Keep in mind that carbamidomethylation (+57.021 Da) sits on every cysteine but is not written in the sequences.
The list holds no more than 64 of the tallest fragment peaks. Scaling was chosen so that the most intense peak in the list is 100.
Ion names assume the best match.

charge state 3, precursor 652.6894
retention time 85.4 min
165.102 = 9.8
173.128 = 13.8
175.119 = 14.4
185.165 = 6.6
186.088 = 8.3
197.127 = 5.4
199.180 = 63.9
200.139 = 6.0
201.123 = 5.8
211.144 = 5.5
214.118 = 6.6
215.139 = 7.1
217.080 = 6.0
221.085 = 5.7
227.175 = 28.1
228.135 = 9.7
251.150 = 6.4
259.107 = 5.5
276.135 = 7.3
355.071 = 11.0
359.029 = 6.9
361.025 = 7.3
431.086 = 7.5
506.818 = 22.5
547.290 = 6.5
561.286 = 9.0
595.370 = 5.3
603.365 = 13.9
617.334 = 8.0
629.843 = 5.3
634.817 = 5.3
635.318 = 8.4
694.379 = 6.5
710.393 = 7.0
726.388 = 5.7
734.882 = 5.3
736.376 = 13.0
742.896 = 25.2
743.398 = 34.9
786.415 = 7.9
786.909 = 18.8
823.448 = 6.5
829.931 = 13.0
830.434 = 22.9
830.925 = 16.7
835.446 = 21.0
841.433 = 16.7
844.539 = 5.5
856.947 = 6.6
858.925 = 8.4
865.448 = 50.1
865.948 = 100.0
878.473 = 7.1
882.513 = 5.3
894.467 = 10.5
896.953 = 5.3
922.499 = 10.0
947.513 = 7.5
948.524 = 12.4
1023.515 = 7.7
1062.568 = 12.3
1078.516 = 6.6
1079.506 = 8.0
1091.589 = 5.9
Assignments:
y(1) +R 175.119
y(9) 2+ 506.818
y(12) 2+ +EMD 694.379
y(13) 2+ +P 742.896
y(14) 2+ +S 786.415
y(15) 2+ +S 829.931
y(16) 2+ +A 865.448
b(2) +II 227.175
y(8)-NH3 882.513
a(2) 199.180
y(13) 2+ isotope 743.398
y(15) 2+ isotope 830.434
y(16) 2+ isotope 865.948
Candidate: IIASSPEMDLPTVSALRR
Conf.: 90%
PTMs: none; Theoretical neutral mass: 1955.0510 Da; Precursor mass error: -2.4 ppm; Share of listed intensity explained: 48%; Bond coverage: 7 of 17; Organism: Cricetulus griseus; Measured neutral mass: 1955.046 Da; Order taken from the database: E7-D9, L10-R17

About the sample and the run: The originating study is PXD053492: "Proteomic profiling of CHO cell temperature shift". The sample derives from Cricetulus griseus. Sample conditions: strain: CHO-K1 (monoclonal antibody producing); material: cells; medium: SFM-II; treatment: temperature shift to 31 °C. Proteins were subjected to digestion with trypsin. Recorded with HCD fragmentation (instrument: Orbitrap Eclipse).